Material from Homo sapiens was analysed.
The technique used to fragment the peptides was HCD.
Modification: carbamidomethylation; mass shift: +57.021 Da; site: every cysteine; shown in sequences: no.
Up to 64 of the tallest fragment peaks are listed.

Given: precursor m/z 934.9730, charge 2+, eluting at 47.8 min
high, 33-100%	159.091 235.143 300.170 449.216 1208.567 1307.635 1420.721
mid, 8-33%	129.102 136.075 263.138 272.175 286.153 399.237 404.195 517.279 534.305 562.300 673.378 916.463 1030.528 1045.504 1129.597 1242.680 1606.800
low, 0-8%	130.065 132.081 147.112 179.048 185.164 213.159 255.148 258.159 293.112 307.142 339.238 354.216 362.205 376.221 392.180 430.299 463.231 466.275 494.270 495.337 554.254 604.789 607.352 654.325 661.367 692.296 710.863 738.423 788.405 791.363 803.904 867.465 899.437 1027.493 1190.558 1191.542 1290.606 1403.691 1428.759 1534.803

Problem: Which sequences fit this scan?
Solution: {"YVWLVYEQDRPLKC": "firm"}

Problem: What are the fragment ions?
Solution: 136.075 is immonium Y, 159.091 is immonium W, 179.048 is y1+, 185.164 is internal LV-CO, 213.159 is internal LV, 235.143 is a2+, 258.159 is internal VW-CO, 263.138 is b2+, 272.175 is internal WL-CO, 286.153 is internal VW, 293.112 is internal YE, 300.170 is internal WL, 307.142 is y2+, 339.238 is internal PLK, 376.221 is internal LVY, 392.180 is internal VYE, 399.237 is internal VWL, 449.216 is b3+, 495.337 is internal RPLK, 517.279 is y4+, 534.305 is a4+, 562.300 is b4+, 604.789 is y9++, 654.325 is y10++, 661.367 is b5+, 673.378 is y5+, 710.863 is y11++, 788.405 is y6+, 803.904 is y12++, 899.437 is y7-NH3+, 916.463 is y7+, 1027.493 is y8-H2O+, 1045.504 is y8+, 1190.558 is y9-H2O+, 1191.542 is y9-NH3+, 1208.567 is y9+, 1290.606 is y10-NH3+, 1307.635 is y10+, 1403.691 is y11-NH3+, 1420.721 is y11+, 1606.800 is y12+